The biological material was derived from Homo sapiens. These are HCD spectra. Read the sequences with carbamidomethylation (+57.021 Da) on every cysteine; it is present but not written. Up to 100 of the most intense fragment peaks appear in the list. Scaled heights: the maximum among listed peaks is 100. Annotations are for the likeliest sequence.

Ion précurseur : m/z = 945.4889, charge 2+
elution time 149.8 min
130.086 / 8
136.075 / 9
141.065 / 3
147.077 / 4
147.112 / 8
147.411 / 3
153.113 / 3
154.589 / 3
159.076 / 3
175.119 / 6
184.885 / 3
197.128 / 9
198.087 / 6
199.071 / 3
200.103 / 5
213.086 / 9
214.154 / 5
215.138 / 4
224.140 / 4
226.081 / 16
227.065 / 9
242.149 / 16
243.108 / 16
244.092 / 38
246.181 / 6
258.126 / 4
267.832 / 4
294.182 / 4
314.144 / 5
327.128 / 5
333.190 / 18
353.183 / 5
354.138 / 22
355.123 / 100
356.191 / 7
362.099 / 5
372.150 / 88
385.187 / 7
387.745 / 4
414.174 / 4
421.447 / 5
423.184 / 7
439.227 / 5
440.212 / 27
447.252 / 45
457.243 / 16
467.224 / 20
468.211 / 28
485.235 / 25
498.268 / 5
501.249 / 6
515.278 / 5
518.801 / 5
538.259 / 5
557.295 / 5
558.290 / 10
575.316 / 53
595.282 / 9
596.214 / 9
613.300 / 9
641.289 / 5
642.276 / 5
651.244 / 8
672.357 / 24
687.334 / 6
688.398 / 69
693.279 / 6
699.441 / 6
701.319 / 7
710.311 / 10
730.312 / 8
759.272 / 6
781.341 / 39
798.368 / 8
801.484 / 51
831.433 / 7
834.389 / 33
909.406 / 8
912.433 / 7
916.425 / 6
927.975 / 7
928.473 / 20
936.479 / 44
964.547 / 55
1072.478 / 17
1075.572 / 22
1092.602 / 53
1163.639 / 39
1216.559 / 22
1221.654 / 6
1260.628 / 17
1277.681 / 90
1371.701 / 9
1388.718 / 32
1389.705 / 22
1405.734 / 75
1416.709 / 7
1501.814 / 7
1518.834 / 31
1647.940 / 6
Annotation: 147.112 [y1 +K], 246.181 [y2 +V], 447.252 [y4 +NS], 575.316 [y5 +Q], 688.398 [y6 +L], 801.484 [y7 +L], 964.547 [y8 +Y], 1092.602 [y9 +Q], 1163.639 [y10 +A], 1277.681 [y11 +N], 1405.734 [y12 +Q], 1518.834 [y13 +I], 244.092 [b2 +QD], 372.150 [b3 +Q], 485.235 [b4 +I], 613.300 [b5 +Q], 798.368 [b7 +NA], 130.086 [y1-NH3], 557.295 [y5-H2O], 558.290 [y5-NH3], 1075.572 [y9-NH3], 1388.718 [y12-NH3], 1501.814 [y13-NH3], 226.081 [b2-H2O], 227.065 [b2-NH3], 354.138 [b3-H2O], 355.123 [b3-NH3], 467.224 [b4-H2O], 468.211 [b4-NH3], 595.282 [b5-H2O], 710.311 [b6-NH3], 781.341 [b7-NH3], 909.406 [b8-NH3], 1072.478 [b9-NH3], 457.243 [a4], 936.479 [precursor-H2O²⁺], 200.103 [int AQ], 214.154 [int QI-CO], 242.149 [int QI], 243.108 [int QN], 314.144 [int QNA], 356.191 [int IQN], 136.075 [imm Y]
Interpretation: QDQIQNAQYLLQNSVK, probability 0.99
PTMs: none | Calculated mass: 1888.9643 Da | Error: -0.6 ppm | Intensity explained: 73% | Backbone bonds with an ion: 13 of 15 | Protein match: Heterogeneous nuclear ribonucleoprotein K (HNRNPK, P61978) | Position in protein: 441-456 | Protein's organism: Homo sapiens | Observed mass: 1888.963 Da | Residues whose order the peaks leave open: Q1-D2, N13-S14